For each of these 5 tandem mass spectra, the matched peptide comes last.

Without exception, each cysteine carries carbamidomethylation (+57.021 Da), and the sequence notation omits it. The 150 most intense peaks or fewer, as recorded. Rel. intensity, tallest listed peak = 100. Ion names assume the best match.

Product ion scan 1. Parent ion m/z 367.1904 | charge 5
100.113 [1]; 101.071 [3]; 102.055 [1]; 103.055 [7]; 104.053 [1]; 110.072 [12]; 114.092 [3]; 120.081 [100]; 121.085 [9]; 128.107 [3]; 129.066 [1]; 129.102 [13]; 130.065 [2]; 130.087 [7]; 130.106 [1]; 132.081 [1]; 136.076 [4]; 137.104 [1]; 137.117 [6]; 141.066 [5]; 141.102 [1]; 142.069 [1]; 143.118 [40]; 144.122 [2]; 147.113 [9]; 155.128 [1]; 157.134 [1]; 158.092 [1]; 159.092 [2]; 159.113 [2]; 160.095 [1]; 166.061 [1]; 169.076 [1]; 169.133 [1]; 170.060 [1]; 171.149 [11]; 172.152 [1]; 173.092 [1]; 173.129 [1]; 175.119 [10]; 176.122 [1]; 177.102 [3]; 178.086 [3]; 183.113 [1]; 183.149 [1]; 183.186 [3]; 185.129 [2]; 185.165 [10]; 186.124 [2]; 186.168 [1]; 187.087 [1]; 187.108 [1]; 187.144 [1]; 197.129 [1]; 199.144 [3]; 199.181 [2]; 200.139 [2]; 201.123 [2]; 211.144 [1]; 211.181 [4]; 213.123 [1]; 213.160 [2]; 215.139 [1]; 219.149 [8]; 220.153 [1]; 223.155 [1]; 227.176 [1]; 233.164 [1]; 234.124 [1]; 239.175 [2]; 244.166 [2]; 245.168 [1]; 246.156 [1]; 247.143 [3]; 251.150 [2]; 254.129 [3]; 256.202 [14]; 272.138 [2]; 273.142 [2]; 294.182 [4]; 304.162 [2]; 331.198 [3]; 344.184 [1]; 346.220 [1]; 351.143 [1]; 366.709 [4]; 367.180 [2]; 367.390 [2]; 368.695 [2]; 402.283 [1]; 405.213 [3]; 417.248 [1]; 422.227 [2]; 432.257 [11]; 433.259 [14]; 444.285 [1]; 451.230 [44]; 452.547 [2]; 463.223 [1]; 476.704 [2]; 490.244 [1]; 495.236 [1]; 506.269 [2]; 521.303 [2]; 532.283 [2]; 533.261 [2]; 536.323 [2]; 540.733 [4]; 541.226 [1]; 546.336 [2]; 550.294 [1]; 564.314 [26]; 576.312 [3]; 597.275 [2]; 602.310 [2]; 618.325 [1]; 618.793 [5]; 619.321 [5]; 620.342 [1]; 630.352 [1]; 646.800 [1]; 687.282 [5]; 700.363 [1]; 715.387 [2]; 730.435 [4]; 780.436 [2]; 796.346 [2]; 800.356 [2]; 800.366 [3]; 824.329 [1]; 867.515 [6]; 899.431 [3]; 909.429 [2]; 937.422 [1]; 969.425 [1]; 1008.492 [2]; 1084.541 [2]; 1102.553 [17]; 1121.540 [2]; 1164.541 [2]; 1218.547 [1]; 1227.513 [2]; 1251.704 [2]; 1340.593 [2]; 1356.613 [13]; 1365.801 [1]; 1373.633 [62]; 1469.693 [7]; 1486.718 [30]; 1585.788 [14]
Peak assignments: y1+ (147.113), y2+ (294.182), y4+ (550.294), y5++ (344.184), y8+ (1121.540), y9++ (618.793), y10+ (1373.633), y11+ (1486.718), y12+ (1585.788), b2+ (247.143), y1-H2O+ (129.102), y1-NH3+ (130.087), y3-NH3+ (405.213), y9-H2O+ (1218.547), y10-NH3+ (1356.613), y11-NH3+ (1469.693), a2+ (219.149), internal VV-CO (171.149), internal VI-CO (185.165), internal VV (199.144), internal VI (213.160), internal IH-CO (223.155), internal IH (251.150), Imm-Q (101.071), Imm-H (110.072), Imm-F (120.081), Imm-Y (136.076), Imm-F isotope (121.085), y1-H2O+ isotope (130.106), internal VV-CO isotope (172.152), internal VI-CO isotope (186.168), a2+ isotope (220.153)
Call: FVVIHDRYDHQQFK
Certainty: 99%
Bonds covered: 9 of 13
Protein: DNA methyltransferase 1-associated protein 1 (DMAP1, A0A8V1AAZ2)
Species: Gallus gallus
Observed mass: 1830.916 Da

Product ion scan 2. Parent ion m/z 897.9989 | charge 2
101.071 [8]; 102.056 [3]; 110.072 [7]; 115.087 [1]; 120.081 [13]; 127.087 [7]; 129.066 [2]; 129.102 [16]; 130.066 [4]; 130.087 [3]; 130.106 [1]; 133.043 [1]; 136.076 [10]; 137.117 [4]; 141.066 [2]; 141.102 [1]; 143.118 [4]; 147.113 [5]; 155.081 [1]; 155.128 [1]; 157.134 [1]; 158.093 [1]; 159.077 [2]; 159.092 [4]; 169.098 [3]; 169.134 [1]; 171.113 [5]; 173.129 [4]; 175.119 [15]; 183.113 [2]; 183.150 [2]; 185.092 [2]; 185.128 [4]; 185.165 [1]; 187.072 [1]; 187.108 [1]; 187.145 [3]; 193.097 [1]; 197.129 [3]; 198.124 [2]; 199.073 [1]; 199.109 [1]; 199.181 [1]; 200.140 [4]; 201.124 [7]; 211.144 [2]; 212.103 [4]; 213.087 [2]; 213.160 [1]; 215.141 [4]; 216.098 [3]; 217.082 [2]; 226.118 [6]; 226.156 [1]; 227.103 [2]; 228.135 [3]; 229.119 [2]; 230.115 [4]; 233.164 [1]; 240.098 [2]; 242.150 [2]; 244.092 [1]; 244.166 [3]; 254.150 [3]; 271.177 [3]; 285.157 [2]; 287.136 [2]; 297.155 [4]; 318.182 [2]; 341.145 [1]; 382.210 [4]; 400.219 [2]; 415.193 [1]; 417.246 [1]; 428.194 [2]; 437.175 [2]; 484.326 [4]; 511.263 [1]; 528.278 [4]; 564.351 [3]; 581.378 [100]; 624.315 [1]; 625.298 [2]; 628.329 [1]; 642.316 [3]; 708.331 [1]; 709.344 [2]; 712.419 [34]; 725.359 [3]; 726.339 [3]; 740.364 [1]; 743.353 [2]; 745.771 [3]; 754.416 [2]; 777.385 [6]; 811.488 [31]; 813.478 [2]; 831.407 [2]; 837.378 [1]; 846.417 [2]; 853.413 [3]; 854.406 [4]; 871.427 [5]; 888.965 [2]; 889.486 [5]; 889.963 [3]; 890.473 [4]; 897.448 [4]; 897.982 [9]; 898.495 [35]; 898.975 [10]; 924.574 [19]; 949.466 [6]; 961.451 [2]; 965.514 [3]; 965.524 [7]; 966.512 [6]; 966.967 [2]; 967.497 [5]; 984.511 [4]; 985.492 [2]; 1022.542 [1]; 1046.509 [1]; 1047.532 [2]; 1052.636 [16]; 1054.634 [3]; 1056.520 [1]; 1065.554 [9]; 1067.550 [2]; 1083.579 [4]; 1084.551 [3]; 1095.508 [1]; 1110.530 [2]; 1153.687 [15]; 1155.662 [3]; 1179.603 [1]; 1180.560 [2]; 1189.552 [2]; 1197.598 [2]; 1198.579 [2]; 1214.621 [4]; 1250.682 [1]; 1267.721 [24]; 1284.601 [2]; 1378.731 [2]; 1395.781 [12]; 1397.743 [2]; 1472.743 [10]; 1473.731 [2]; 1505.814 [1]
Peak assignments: y1+ (175.119), y4+ (484.326), y5+ (581.378), y6+ (712.419), y7+ (811.488), y8+ (924.574), y9+ (1052.636), y10+ (1153.687), y11+ (1267.721), y12+ (1395.781), b2+ (171.113), b4+ (400.219), b5+ (528.278), b6+ (642.316), b8+ (871.427), b9+ (984.511), b10+ (1083.579), b11+ (1214.621), y1-NH3+ (158.093), y5-NH3+ (564.351), y11-NH3+ (1250.682), y13-H2O+ (1505.814), b3-H2O+ (254.150), b4-H2O+ (382.210), b6-H2O+ (624.315), b6-NH3+ (625.298), b7-H2O+ (725.359), b7-NH3+ (726.339), b8-H2O+ (853.413), b8-NH3+ (854.406), b9-H2O+ (966.512), b9-NH3+ (967.497), b11-NH3+ (1197.598), a2+ (143.118), a3+ (244.166), prec-NH3++ (889.486), internal GT-H2O (141.066), internal GT (159.077), internal PL-CO (183.150), internal IV-CO (185.165), internal PL (211.144), internal TQ-H2O (212.103), internal IV (213.160), internal NT (216.098), internal TQ (230.115), internal QI (242.150), internal GTQ (287.136), internal GTQQ (415.193), Imm-Q (101.071)
Call: LGTQQNTQIVMPPLVR
Certainty: 99%
Bonds covered: 11 of 15
Observed mass: 1793.983 Da

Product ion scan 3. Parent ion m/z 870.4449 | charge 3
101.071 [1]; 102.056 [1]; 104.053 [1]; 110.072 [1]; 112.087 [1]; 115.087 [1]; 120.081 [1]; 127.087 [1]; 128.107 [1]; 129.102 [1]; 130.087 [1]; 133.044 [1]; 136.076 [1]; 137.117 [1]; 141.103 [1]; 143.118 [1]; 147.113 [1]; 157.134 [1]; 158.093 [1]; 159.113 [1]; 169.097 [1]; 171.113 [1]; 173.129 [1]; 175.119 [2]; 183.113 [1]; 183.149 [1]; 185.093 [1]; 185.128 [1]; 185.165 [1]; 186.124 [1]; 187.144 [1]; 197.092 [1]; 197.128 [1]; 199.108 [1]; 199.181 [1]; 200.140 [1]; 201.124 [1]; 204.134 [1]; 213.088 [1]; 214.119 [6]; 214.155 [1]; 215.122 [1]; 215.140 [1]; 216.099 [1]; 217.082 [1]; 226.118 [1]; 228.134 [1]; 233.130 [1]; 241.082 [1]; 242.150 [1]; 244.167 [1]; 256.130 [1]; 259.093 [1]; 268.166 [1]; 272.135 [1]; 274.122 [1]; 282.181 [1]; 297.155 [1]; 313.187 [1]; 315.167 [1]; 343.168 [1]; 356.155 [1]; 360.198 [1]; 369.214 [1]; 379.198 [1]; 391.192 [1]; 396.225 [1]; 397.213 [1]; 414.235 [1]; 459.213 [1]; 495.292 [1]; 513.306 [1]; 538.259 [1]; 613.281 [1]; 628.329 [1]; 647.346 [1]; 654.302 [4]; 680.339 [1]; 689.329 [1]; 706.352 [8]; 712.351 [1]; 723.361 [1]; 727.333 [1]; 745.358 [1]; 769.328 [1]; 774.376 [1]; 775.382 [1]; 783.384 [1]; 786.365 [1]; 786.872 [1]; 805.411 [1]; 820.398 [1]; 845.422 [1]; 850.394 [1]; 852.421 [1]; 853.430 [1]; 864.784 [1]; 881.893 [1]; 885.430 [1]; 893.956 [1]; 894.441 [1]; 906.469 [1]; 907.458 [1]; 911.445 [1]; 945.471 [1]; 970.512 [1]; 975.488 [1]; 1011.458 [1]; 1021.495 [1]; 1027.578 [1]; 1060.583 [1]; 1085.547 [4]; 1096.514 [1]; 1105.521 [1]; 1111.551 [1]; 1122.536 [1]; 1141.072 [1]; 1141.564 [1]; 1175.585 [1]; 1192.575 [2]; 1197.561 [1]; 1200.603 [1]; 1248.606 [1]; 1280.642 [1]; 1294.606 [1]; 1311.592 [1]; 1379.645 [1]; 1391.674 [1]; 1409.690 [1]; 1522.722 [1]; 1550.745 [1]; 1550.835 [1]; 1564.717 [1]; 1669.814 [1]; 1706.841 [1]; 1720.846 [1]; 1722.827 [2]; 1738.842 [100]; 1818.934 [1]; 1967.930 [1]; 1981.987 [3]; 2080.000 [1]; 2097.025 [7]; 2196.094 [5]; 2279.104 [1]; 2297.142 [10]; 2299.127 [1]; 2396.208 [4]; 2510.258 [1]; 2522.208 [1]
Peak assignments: y1+ (175.119), y3+ (391.192), y4+ (538.259), y6+ (706.352), y8+ (906.469), y9+ (1021.495), y10+ (1122.536), y15++ (775.382), y16++ (853.430), y17+ (1818.934), y18+ (1981.987), y19+ (2097.025), y20+ (2196.094), y21+ (2297.142), y22+ (2396.208), y23+ (2510.258), b2+ (214.119), b3+ (313.187), b4+ (414.235), b5+ (513.306), b6+ (628.329), b9+ (1060.583), y1-NH3+ (158.093), y6-NH3+ (689.329), y10-NH3+ (1105.521), y19-NH3+ (2080.000), b2-NH3+ (197.092), b4-H2O+ (396.225), b4-NH3+ (397.213), b5-H2O+ (495.292), b17-H2O++ (893.956), b17-NH3++ (894.441), a2+ (186.124), internal PAS (256.130), internal VPA (268.166), internal NVT-H2O (297.155), internal NVT (315.167), internal TVPA (369.214), Imm-E (102.056), Imm-R-NH3 (112.087), Imm-F (120.081), Imm-Y (136.076), b2+ isotope (215.122)
Call: VNVTVDYIRPASTATDTVPAFSER
Certainty: 90%
Bonds covered: 16 of 23
Protein: Staphylococcal nuclease domain-containing protein 1 (Q90XD9)
Species: Gallus gallus
Observed mass: 2608.313 Da

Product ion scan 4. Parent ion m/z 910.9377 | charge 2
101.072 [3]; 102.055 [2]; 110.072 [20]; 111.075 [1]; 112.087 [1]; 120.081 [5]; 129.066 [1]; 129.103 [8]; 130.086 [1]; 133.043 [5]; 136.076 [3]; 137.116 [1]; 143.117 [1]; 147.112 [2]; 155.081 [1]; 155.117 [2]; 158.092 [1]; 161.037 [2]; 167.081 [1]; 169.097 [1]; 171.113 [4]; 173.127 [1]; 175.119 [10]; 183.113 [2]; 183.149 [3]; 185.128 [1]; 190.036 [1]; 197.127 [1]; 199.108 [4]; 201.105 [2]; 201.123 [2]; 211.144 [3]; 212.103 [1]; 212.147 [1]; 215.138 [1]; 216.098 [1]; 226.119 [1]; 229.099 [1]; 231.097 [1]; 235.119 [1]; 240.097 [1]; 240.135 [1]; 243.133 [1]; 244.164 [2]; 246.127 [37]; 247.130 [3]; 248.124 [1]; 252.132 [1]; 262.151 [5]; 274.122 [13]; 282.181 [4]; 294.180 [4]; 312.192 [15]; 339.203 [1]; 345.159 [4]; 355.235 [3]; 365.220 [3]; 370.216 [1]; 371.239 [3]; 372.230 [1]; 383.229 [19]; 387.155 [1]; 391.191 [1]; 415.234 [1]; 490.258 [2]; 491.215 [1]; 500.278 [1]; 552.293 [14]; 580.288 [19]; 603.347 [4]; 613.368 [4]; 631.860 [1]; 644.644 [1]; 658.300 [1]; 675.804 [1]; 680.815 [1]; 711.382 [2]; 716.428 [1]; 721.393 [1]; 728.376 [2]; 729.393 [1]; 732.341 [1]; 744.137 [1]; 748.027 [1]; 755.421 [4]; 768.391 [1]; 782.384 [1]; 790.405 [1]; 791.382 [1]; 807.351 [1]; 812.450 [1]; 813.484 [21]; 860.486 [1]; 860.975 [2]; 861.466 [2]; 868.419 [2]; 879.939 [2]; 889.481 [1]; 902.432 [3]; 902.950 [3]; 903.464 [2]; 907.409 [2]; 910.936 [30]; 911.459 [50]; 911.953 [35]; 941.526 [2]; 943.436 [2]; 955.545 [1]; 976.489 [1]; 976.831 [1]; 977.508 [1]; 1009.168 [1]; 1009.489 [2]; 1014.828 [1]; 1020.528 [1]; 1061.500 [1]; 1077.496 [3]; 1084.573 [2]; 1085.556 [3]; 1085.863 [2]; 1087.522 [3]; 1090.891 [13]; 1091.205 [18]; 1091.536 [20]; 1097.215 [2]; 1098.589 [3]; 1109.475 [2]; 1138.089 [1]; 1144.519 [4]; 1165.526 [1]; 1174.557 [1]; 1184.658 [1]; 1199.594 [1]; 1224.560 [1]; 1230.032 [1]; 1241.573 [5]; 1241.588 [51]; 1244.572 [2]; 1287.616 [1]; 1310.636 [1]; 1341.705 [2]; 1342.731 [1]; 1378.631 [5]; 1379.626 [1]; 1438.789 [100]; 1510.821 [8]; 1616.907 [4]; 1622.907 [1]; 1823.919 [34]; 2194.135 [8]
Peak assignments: y1+ (175.119), y4+ (491.215), y10+ (1087.522), y11+ (1144.519), y12+ (1241.588), y13+ (1378.631), b5+ (580.288), b8+ (791.382), y1-NH3+ (158.092), y3-NH3+ (387.155), y12-NH3+ (1224.560), y13-H2O++ (680.815), a2+ (155.081), a5+ (552.293), prec-NH3++ (902.432), prec++ (910.936), internal PGG (212.103), Imm-Q (101.072), Imm-H (110.072), Imm-R-NH3 (112.087), Imm-F (120.081), Imm-H isotope (111.075), y13+ isotope (1379.626)
Call: (pyro)-QAFLHPGGSPNQLSNDR
Certainty: 90%
Bonds covered: 7 of 16
Protein: Protein RRP5 homolog (PDCD11, A0A8V0ZNQ3)
Species: Gallus gallus
Observed mass: 1819.861 Da

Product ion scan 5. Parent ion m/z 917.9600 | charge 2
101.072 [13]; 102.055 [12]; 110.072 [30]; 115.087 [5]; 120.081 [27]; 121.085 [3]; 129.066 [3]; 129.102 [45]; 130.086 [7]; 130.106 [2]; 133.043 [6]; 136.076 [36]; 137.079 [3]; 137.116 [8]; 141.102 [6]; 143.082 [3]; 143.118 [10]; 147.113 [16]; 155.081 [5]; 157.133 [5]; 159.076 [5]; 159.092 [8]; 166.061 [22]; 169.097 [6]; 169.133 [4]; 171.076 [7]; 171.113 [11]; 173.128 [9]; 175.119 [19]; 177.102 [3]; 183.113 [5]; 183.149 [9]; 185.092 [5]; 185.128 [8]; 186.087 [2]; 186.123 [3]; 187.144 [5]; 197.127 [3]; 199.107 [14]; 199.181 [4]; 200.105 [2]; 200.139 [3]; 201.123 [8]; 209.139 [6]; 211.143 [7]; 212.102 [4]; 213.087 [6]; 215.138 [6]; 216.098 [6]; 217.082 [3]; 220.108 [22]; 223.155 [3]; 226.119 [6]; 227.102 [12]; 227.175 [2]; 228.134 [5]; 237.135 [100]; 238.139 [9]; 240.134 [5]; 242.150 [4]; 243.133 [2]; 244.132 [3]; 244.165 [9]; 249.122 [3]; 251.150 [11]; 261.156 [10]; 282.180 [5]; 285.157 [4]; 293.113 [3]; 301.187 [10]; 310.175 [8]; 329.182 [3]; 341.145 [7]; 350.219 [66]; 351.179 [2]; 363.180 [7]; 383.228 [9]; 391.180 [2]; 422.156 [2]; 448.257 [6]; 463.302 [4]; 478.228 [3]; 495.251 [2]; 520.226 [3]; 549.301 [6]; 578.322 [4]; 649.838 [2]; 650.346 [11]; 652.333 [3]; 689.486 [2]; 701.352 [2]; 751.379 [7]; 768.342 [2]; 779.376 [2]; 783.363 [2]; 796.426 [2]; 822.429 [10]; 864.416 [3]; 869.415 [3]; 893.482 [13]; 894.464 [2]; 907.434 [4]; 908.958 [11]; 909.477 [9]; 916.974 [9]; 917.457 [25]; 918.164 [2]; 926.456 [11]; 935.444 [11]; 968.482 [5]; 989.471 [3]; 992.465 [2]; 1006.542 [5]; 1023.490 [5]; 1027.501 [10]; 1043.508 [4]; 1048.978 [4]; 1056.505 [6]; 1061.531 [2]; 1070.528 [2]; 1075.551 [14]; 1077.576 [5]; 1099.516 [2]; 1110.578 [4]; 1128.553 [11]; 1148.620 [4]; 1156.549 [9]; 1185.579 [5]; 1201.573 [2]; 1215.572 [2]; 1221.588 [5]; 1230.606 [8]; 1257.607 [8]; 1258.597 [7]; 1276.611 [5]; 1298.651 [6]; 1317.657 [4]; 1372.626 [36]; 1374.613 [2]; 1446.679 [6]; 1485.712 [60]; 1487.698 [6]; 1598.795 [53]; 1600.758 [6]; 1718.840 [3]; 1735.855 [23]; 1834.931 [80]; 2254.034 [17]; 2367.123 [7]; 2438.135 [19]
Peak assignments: y1+ (147.113), y2+ (244.165), y3+ (301.187), y4+ (448.257), y5+ (549.301), y6+ (650.346), y8+ (926.456), y9+ (1027.501), y10+ (1156.549), y11+ (1257.607), y12+ (1372.626), y13+ (1485.712), y14+ (1598.795), y15+ (1735.855), b2+ (237.135), b3+ (350.219), b4+ (463.302), b5+ (578.322), b8+ (909.477), b10+ (1185.579), y1-H2O+ (129.102), y1-NH3+ (130.086), y15-NH3+ (1718.840), a2+ (209.139), prec-H2O++ (908.958), prec+ (1834.931), internal GP (155.081), internal IL-CO (199.181), internal DT (217.082), internal HI-CO (223.155), internal IL (227.175), internal TF (249.122), internal HI (251.150), Imm-E (102.055), Imm-H (110.072), Imm-F (120.081), Imm-F isotope (121.085), y1-H2O+ isotope (130.106), b2+ isotope (238.139)
Call: VHILDTETFETTFGPK
Certainty: 90%
Bonds covered: 14 of 15
Protein: Nucleolar GTP-binding protein 2 (GNL2, A0A8V0YQ98)
Species: Gallus gallus
Observed mass: 1833.905 Da

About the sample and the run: The origin of the sample is Gallus gallus. The proteins had been digested by trypsin. MS used: LTQ Orbitrap Velos.